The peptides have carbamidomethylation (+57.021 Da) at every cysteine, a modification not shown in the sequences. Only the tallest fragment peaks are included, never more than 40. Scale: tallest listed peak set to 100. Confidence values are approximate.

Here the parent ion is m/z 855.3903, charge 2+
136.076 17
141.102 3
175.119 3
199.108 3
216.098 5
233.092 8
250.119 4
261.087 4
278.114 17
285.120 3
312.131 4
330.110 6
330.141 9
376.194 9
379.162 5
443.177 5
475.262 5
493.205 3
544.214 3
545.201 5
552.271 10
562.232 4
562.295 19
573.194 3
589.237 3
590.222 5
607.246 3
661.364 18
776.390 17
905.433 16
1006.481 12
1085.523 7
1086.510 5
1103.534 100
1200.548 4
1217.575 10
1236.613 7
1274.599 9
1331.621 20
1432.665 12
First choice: YNTGGNPTEDVSVNSR
Probability correct: 0.99
Modified residues: none
Error: +0.5 ppm
Matched intensity: 89%
Source protein: FYN-binding protein 1 (FYB1, O15117)
Residues: 4-19
Neutral mass: 1708.766 Da
Stretches of unproven order: Y1-N2, N14-S15
Peak assignments:
  175.119 y1+
  376.194 y3+
  475.262 y4+
  562.295 y5+
  661.364 y6+
  776.390 y7+
  905.433 y8+
  1006.481 y9+
  1103.534 y10+
  552.271 y10++
  1217.575 y11+
  1274.599 y12+
  1331.621 y13+
  1432.665 y14+
  278.114 b2+
  379.162 b3+
  493.205 b5+
  607.246 b6+
  1085.523 y10-H2O+
  1086.510 y10-NH3+
  1200.548 y11-NH3+
  261.087 b2-NH3+
  589.237 b6-H2O+
  590.222 b6-NH3+
  250.119 a2+
  199.108 internal PT
  216.098 internal NT
  330.141 internal NTGG
  443.177 internal PTED
  136.076 immonium Y

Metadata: The sample originates from Homo sapiens. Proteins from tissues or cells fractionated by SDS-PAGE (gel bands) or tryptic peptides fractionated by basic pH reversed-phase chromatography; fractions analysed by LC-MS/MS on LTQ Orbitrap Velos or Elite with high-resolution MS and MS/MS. Recorded for this sample: clinical group: histologically normal; time: adult; material: natural killer cells; extract: SDS-PAGE gel protein fractionation; method: gel fractionation, LTQ Orbitrap Elite; fraction: 07. Proteins were subjected to digestion with trypsin. Method used for fragmentation: HCD.